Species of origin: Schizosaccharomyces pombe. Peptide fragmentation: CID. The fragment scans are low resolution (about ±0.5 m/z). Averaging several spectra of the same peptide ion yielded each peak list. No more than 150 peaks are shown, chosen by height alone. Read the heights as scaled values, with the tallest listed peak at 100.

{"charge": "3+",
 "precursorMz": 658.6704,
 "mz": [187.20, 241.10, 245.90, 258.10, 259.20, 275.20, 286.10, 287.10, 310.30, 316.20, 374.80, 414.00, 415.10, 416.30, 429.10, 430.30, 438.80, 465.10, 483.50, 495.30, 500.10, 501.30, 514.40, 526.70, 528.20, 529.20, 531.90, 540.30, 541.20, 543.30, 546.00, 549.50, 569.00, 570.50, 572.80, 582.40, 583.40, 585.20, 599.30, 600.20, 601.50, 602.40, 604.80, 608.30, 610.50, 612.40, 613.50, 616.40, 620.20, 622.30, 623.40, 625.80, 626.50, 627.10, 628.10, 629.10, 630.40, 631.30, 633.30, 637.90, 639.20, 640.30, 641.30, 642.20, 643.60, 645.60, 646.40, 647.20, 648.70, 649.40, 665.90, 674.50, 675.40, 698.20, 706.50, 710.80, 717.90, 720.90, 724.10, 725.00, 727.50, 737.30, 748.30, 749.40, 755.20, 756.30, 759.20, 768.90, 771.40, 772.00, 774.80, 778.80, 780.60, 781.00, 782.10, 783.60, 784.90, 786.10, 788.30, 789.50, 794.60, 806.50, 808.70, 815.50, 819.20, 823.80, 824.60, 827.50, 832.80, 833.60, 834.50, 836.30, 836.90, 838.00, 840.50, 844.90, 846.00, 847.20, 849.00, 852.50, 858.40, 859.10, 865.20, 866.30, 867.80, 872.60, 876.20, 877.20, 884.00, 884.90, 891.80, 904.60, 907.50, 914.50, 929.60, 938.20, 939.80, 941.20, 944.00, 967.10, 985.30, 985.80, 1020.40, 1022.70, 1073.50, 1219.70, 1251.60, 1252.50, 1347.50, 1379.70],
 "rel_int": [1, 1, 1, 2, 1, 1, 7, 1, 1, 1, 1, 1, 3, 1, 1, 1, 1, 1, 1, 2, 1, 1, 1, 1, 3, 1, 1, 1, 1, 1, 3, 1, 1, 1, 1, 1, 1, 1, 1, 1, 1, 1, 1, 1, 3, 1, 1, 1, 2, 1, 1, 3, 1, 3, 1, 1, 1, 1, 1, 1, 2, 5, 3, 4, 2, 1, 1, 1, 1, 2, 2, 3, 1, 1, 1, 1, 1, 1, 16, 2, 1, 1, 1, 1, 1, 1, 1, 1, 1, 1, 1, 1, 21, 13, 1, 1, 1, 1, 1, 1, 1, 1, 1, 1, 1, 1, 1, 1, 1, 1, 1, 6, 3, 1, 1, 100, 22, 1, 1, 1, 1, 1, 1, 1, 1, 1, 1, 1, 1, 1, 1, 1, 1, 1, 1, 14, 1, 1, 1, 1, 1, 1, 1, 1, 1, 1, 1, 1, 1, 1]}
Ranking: {"VWELVQETIQHATEYK": 0.99}
Chemical formula: C90H136N22O28; Source protein: 3'(2'),5'-bisphosphate nucleotidase (tol1, O94505); Location: 89-104; Order taken from the database: T8-K16
Ion assignments: [(258.10, "a2"), (286.10, "b2"), (415.10, "b3"), (416.30, "b3 iso1"), (528.20, "b4"), (529.20, "b4 iso1"), (546.00, "y9²⁺"), (610.50, "y10²⁺"), (625.80, "y15³⁺"), (627.10, "b5"), (628.10, "b5 iso1"), (674.50, "y11²⁺"), (724.10, "y12²⁺"), (780.60, "y13²⁺"), (844.90, "y14²⁺"), (938.20, "y15²⁺")]